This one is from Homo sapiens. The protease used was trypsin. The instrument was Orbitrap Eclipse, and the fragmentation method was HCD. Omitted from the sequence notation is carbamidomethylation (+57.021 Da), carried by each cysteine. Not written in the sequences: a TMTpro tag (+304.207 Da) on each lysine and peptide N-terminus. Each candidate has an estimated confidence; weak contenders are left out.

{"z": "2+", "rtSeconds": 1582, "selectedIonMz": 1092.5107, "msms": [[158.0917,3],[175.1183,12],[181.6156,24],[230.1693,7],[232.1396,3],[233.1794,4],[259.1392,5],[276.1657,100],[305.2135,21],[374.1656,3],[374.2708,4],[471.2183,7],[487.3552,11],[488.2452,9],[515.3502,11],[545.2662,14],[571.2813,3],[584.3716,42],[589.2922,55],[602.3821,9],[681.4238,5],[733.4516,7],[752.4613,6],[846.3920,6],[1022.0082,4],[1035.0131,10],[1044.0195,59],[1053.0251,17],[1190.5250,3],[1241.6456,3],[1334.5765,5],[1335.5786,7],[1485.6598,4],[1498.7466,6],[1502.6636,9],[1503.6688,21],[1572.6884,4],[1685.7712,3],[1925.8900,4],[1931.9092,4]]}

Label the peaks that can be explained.
175.1183 (y1 +R) | 276.1657 (y2 +T) | 488.2452 (y4 +PD) | 589.2922 (y5 +T) | 846.3920 (y8 +AAD) | 1190.5250 (y11 +SQE) | 1334.5765 (y13 +GS) | 1502.6636 (y15 +PA) | 515.3502 (b2 +PL) | 158.0917 (y1-NH3) | 259.1392 (y2-NH3) | 374.1656 (y3-NH3) | 471.2183 (y4-NH3) | 571.2813 (y5-H2O) | 584.3716 (b3-H3PO4) | 681.4238 (b4-H3PO4) | 752.4613 (b5-H3PO4) | 374.2708 (a1) | 487.3552 (a2) | 305.2135 (intact tag) | 1335.5786 (y13 isotope)

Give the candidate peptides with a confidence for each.
PLS[+79.9663]PAGSSQEAADTPDTR
Probability: 99%
Other candidates: none close

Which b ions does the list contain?
b2.

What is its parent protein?
Probable splicing factor YJU2B (YJU2B, P13994), residues 360 to 377.